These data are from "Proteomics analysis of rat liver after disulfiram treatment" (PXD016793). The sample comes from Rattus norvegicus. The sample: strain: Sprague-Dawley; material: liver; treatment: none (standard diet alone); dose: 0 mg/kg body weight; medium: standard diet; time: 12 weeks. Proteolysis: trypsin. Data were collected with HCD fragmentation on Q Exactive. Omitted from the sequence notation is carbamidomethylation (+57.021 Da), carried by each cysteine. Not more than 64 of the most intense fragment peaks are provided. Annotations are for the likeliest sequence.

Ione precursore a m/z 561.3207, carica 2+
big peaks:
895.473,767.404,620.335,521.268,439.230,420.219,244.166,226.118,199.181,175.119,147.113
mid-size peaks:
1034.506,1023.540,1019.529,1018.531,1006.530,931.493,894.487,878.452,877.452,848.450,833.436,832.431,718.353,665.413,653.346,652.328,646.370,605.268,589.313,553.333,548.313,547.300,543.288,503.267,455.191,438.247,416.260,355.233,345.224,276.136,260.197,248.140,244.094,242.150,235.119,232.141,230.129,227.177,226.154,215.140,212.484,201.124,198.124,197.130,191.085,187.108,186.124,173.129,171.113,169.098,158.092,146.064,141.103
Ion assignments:
- 175.119: y1
- 420.219: y4
- 521.268: y5
- 620.335: y6
- 767.404: y7
- 227.177: b2
- 355.233: b3
- 158.092: y1-NH3
- 877.452: y8-H2O
- 439.230: y8-H2O^2+
- 199.181: a2
- 173.129: VT-CO internal
- 201.124: VT internal
- 242.150: LQ internal
- 248.140: QF-CO internal
- 276.136: QF internal
Candidate: LLQFVTGSTR (confidence 70%) or LLQFVTGTSR (confidence 20%)
The evidence is split between these peptides.